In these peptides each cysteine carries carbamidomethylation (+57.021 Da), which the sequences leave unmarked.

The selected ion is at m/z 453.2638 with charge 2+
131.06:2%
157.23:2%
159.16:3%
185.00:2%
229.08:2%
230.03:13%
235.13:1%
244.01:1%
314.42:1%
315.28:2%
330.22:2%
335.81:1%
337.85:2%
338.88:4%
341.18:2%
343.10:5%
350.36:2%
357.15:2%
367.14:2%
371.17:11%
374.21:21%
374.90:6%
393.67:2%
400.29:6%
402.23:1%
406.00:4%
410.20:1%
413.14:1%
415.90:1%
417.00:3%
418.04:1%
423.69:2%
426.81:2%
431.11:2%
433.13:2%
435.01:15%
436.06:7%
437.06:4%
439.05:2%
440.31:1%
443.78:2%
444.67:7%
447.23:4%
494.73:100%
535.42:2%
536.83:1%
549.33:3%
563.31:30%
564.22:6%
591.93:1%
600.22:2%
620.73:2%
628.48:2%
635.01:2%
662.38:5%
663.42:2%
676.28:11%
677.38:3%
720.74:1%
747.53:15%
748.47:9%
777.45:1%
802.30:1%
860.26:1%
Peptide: SAALYRPK [99%]
Modified residues: none
Calculated monoisotopic mass: 904.5131 Da
Precursor error: -0.0 ppm
Explained intensity: 40%
Backbone bonds with an ion: 5 of 7
Protein match: Serine hydroxymethyltransferase (KP509_28G027700, A0A8T2RCT2)
Precursor neutral mass: 904.513 Da
Order not fixed by the main ion series: S1-A2, P7-K8
Annotation: 159.16 (b2), 230.03 (b3), 315.28 (a4), 338.88 (y5^2), 343.10 (b4), 371.17 (b7-H2O^2), 374.21 (y6^2), 400.29 (y3), 563.31 (y4), 564.22 (y4+i), 662.38 (b6), 663.42 (b6+i), 676.28 (y5), 677.38 (y5+i), 747.53 (y6), 748.47 (y6+i)

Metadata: The specimen is from Ceratopteris richardii. Sample details: run type: fraction series; material: frond extract; extract: native extract, size exclusion chromatography. Proteins were proteolysed with trypsin. Acquisition was done on Orbitrap Fusion. Fragment masses are of low resolution, good to about 0.5 m/z.